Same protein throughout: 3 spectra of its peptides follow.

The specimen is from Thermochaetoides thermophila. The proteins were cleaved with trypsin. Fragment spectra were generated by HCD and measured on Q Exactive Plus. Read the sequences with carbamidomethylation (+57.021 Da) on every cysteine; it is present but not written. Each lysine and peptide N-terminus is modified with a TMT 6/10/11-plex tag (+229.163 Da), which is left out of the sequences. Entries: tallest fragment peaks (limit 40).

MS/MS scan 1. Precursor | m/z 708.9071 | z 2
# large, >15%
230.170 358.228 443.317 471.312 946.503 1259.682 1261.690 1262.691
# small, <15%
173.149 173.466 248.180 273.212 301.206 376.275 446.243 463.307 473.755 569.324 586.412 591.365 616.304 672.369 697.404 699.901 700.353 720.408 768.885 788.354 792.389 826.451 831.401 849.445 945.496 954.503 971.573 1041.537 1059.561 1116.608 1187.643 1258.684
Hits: {"AGIPEEQSK": 0.99}
Matched peaks:
  946.503 y6
  471.312 b3
  443.317 a3
  230.170 whole tag
  358.228 b2
  1116.608 y8
  720.408 y4
  301.206 b1
  376.275 y1
  699.901 precursor-H2O²⁺
  463.307 y2
  591.365 y3
  826.451 b6
  697.404 b5
  273.212 a1
  954.503 b7
  1041.537 b8
  473.755 y6²⁺
  849.445 y5

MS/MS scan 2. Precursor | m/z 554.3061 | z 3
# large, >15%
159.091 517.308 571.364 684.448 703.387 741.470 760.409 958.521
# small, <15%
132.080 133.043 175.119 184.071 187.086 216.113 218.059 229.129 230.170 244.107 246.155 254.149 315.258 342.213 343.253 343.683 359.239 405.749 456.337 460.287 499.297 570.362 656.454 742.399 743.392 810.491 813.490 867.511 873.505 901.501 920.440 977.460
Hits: {"LLDIGCGWGTLAR": 0.99}
Matched peaks:
  571.364 b3
  517.308 y5
  760.409 y7
  741.470 b5
  159.091 W immonium
  684.448 b4
  703.387 y6
  958.521 b7
  133.043 C(cam) immonium
  901.501 b6
  175.119 y1
  460.287 y4
  920.440 y8
  456.337 b2
  343.253 b1
  977.460 y9
  873.505 a6
  216.113 int GW-CO
  359.239 y3
  499.297 y5-H2O
  244.107 int GW
  230.170 whole tag
  246.155 y2
  218.059 int GC
  229.129 y2-NH3
  343.683 y6-NH3²⁺
  315.258 a1
  742.399 y7-H2O
  656.454 a4
  342.213 y3-NH3

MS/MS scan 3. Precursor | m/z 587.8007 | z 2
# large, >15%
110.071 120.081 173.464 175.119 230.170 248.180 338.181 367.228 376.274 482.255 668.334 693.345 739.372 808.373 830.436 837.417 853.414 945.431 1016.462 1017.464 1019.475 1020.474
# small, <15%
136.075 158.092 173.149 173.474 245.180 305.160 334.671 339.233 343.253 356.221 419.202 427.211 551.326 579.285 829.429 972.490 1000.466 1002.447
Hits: {"HDWANFR": 0.99}
Matched peaks:
  693.345 y5
  230.170 whole tag
  482.255 b2
  175.119 y1
  808.373 y6
  853.414 b5
  110.071 H immonium
  739.372 b4
  120.081 F immonium
  367.228 b1
  668.334 b3
  427.211 b5²⁺
  158.092 y1-NH3
  419.202 y3-NH3
  305.160 y2-NH3
  579.285 precursor-NH3²⁺
  339.233 a1

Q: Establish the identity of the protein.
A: sphingolipid C(9)-methyltransferase (CTHT_0071450, G0SFN1, Chaetomium thermophilum).

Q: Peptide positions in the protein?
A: HDWANFR (171-177), LLDIGCGWGTLAR (264-276), AGIPEEQSK (306-314).

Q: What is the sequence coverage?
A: 29 of 527 amino acid residues (6%).